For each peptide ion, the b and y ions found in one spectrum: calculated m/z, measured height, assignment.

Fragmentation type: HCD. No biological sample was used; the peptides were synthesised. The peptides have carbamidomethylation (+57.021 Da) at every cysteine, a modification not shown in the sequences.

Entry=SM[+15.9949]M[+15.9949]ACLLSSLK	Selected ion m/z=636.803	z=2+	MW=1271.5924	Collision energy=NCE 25
mz,norm. int.,annotation
147.11,0.230,y1
235.07,0.660,b2
260.20,0.180,y2
347.23,0.190,y3
382.11,0.280,b3
434.26,0.570,y4
453.15,0.190,b4
519.77,0.220,y9 2+
547.34,0.280,y5
593.29,0.290,y10 2+
613.18,0.080,b5
660.43,0.220,y6
726.26,0.100,b6
820.46,0.510,y7
839.35,0.140,b7
891.50,0.620,y8
926.38,0.050,b8
1013.41,0.010,b9
1038.53,1.000,y9
1126.49,0.020,b10

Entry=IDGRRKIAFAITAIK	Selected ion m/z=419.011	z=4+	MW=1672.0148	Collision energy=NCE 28
mz,norm. int.,annotation
147.11,0.160,y1
216.64,0.060,y4 2+
260.20,0.150,y2
273.19,0.020,y5 2+
331.23,0.140,y3
353.21,0.020,b9 3+
376.89,0.060,b10 3+
432.28,0.540,y4
448.27,0.020,b12 3+
455.78,0.030,b8 2+
520.65,0.010,y14 3+
529.32,0.110,b9 2+
545.37,0.080,y5
564.84,1.000,b10 2+
616.40,0.020,y6
621.38,0.120,b11 2+

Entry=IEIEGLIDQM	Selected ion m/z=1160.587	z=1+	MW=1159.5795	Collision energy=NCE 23
mz,norm. int.,annotation
243.13,0.020,b2
278.12,0.040,y2
356.22,0.040,b3
393.14,0.060,y3
485.26,0.060,b4
506.23,0.100,y4
542.28,0.270,b5
619.31,0.070,y5
655.37,1.000,b6
676.33,0.260,y6
768.45,0.850,b7
805.38,0.180,y7
883.48,0.440,b8
918.46,0.200,y8
1011.54,0.560,b9

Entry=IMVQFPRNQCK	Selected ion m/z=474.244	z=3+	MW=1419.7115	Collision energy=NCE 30
mz,norm. int.,annotation
147.11,0.270,y1
245.13,0.160,b2
307.14,0.060,y2
401.70,0.020,y6 2+
475.24,0.220,y7 2+
539.27,0.280,y8 2+
588.80,1.000,y9 2+
619.33,0.030,b5
654.32,0.680,y10 2+
802.40,0.420,y6
949.47,0.260,y7
1077.53,0.100,y8

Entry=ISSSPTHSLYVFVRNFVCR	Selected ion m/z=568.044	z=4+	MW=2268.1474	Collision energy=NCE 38
mz,norm. int.,annotation
175.12,0.190,y1
201.12,0.160,b2
335.15,0.030,y2
434.22,0.030,y3
475.75,0.030,y7 2+
549.29,0.080,y8 2+
566.30,0.250,y13 3+
581.29,0.040,y4
598.82,0.080,y9 2+
599.98,0.050,y14 3+
632.33,0.140,y15 3+
661.34,0.100,y16 3+
680.35,0.210,y10 2+
690.35,0.010,y17 3+
695.33,0.090,y5
719.36,0.060,y18 3+
736.90,0.300,y11 2+
780.41,1.000,y12 2+
848.94,0.470,y13 2+
899.46,0.310,y14 2+
947.99,0.300,y15 2+
991.51,0.060,y16 2+

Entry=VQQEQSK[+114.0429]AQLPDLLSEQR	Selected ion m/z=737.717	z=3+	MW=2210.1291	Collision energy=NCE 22
mz,norm. int.,annotation
175.12,0.020,y1
228.13,0.180,b2
303.18,0.040,y2
356.19,0.060,b3
432.22,0.020,y3
479.25,0.480,y8 2+
485.24,0.050,b4
507.25,0.020,b8 2+
519.25,0.120,y4
535.80,0.090,y9 2+
571.28,0.170,b9 2+
599.82,0.010,y10 2+
613.29,0.070,b5
627.83,0.330,b10 2+
632.34,0.090,y5
635.34,0.020,y11 2+
676.35,0.010,b11 2+
700.33,0.040,b6
733.87,0.020,b12 2+
745.42,0.060,y6
756.41,0.030,y12 2+
790.41,0.050,b13 2+
799.93,0.060,y13 2+
846.95,0.040,b14 2+
860.45,0.050,y7
863.96,0.050,y14 2+
928.48,0.080,y15 2+
942.46,0.030,b7
957.50,1.000,y8
992.51,0.270,y16 2+
1013.50,0.040,b8
1070.58,0.100,y9
1141.56,0.050,b9
1198.64,0.030,y10
1254.64,0.130,b10
1269.68,0.020,y11

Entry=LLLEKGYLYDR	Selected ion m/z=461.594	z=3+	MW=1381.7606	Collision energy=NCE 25
mz,norm. int.,annotation
175.12,0.040,y1
227.18,0.170,b2
290.15,0.020,y2
453.21,0.100,y3
457.74,0.240,y7 2+
522.26,0.120,y8 2+
566.29,0.060,y4
578.80,1.000,y9 2+
635.35,0.450,y10 2+
729.36,0.030,y5
786.38,0.190,y6
817.48,0.020,b7
914.47,0.080,y7
1043.52,0.030,y8

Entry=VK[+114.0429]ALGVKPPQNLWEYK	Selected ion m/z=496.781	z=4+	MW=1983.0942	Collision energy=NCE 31
mz,norm. int.,annotation
147.11,0.190,y1
310.18,0.560,y2
313.15,0.040,y4 2+
342.21,0.130,b2
369.69,0.050,y5 2+
413.25,0.250,b3
439.22,0.230,y3
454.29,0.240,b8 2+
502.82,0.110,b9 2+
526.33,0.090,b4
566.85,0.320,b10 2+
583.36,0.140,b5
587.80,0.280,y9 2+
623.87,0.310,b11 2+
625.30,1.000,y4
651.85,0.150,y10 2+
682.42,0.190,b6
729.89,0.150,y12 2+
738.38,0.140,y5
786.43,0.050,y13 2+
852.43,0.210,y6
1174.59,0.170,y9

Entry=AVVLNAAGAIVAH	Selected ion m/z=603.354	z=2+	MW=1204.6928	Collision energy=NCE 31
mz,norm. int.,annotation
156.08,0.170,y1
171.11,1.000,b2
227.11,0.230,y2
270.18,0.860,b3
326.18,0.220,y3
383.27,0.110,b4
439.27,0.090,y4
567.32,0.510,y6
568.35,0.110,b6
638.36,0.400,y7
709.40,0.330,y8
823.44,0.830,y9
936.53,0.380,y10
1035.59,0.200,y11

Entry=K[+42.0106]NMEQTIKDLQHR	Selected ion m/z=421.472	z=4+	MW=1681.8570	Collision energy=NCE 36
mz,norm. int.,annotation
156.59,0.060,y2 2+
175.12,0.570,y1
277.16,0.060,y4 2+
285.16,0.650,b2
312.18,0.490,y2
334.68,0.040,y5 2+
398.72,0.320,y6 2+
416.20,0.310,b3
440.24,0.330,y3
455.27,0.100,y7 2+
505.79,0.090,y8 2+
545.24,0.100,b4
553.32,0.700,y4
569.82,0.020,y9 2+
622.32,0.030,b10 2+
634.34,0.060,y10 2+
668.35,1.000,y5
796.44,0.620,y6
909.53,0.160,y7
1010.57,0.100,y8

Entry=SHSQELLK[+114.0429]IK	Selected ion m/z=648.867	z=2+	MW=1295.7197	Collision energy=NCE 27
mz,norm. int.,annotation
147.11,0.140,y1
225.10,0.820,b2
260.20,0.120,y2
312.13,0.200,b3
502.33,0.090,y3
569.23,0.070,b5
605.35,0.230,y9 2+
615.42,0.060,y4
682.32,0.090,b6
728.50,0.120,y5
795.40,0.130,b7
857.55,0.120,y6
985.60,0.190,y7
1037.54,0.130,b8
1072.64,1.000,y8
1150.62,0.100,b9

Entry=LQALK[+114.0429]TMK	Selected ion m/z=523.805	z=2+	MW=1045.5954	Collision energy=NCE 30
mz,norm. int.,annotation
147.11,0.100,y1
242.15,0.330,b2
278.15,0.030,y2
313.19,0.110,b3
379.20,0.100,y3
403.23,0.010,y6 2+
467.26,0.080,y7 2+
621.34,0.140,y4
734.42,0.190,y5
805.46,1.000,y6
900.50,0.020,b7
933.52,0.100,y7